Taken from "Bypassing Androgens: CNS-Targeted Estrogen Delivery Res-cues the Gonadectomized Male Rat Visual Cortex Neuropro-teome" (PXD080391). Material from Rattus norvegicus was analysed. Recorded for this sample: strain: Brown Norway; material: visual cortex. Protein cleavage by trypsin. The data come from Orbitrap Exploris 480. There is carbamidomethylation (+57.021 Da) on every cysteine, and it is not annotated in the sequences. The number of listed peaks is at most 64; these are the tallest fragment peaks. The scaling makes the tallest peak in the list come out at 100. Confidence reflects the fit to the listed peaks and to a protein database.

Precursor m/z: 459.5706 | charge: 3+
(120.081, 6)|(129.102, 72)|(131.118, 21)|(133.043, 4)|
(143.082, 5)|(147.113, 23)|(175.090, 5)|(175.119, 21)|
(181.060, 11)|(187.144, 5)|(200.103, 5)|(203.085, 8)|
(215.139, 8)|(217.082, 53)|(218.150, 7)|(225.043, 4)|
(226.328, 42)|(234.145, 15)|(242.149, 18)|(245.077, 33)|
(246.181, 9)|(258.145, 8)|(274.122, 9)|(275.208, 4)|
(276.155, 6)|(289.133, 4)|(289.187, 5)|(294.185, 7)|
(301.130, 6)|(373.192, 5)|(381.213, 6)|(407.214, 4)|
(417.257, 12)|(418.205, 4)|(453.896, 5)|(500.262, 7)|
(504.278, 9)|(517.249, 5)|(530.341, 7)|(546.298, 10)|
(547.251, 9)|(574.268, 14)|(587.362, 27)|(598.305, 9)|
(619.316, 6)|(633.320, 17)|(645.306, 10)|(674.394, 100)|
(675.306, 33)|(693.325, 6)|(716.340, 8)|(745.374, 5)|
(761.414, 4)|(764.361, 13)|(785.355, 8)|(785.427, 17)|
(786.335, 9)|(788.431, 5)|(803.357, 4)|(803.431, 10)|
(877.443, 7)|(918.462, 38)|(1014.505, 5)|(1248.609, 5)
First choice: KAYHLACKEEK (prob. 0.90)
Modified residues: only the fixed ones | Bond coverage: 7 of 10 | Protein's organism: Rattus norvegicus
Peak identities: 129.102 (y1-H2O) | 133.043 (imm C(cam)) | 147.113 (y1) | 258.145 (y2-H2O) | 276.155 (y2) | 453.896 (prec-NH3+++) | 500.262 (b4) | 693.325 (y5) | 764.361 (y6) | 877.443 (y7) | 1014.505 (y8) | 1248.609 (y10)
Another precursor seems to contribute: DESGLNRK [z=2] - 245.077 (b2) | 417.257 (y3) | 530.341 (y4) | 587.362 (y5) | 674.394 (y6)